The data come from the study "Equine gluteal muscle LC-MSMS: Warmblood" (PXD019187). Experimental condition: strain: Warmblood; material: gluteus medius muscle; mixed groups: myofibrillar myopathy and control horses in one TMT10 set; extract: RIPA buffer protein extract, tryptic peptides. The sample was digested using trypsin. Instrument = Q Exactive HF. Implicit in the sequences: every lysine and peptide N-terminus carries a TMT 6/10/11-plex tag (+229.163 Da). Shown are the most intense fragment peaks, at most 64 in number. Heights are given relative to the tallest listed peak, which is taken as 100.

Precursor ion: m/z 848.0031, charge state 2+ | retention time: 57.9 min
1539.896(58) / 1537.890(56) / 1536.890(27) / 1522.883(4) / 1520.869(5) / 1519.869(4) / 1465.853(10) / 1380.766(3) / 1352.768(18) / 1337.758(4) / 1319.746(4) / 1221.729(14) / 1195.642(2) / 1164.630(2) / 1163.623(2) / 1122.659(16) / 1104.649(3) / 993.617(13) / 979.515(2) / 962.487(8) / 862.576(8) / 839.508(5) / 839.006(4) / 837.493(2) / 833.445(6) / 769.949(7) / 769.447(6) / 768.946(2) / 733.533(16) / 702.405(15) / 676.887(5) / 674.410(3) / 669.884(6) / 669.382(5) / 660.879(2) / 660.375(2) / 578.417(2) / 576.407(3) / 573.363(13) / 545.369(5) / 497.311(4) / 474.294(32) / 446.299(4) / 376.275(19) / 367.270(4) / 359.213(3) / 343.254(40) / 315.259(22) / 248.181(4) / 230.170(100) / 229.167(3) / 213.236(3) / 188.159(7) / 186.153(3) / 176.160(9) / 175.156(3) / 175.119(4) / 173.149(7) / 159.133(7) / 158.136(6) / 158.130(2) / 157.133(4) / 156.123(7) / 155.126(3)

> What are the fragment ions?
376.275: y1 +K | 733.533: y2 +K | 862.576: y3 +E | 993.617: y4 +M | 497.311: y4^2 | 1122.659: y5 +E | 1221.729: y6 +V | 1352.768: y7 +M | 676.887: y7^2 | 343.254: b1 +L | 474.294: b2 +M | 573.363: b3 +V | 702.405: b4 +E | 833.445: b5 +M | 962.487: b6 +E | 1319.746: b7 +K | 660.375: b7^2 | 1104.649: y5-H2O | 315.259: a1 | 446.299: a2 | 545.369: a3 | 674.410: a4 | 839.006: precursor-H2O^2 | 230.170: cleaved tag | 660.879: b7^2 M+1 | 839.508: precursor-H2O^2 M+1

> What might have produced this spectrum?
#1 LMVEMEKK | 0.99

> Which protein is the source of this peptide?
Creatine kinase M-type (CKM, F7BR99), residues 359 to 366.

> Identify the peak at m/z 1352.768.
For m/z 1352.768, the assignment is y7: the last 7 residues (MVEMEKK), charge 1+.

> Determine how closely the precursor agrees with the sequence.
With a calculated m/z of 848.0112, the error comes to -9.6 ppm.

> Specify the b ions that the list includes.
b1, b2, b3, b4, b5, b6 and b7.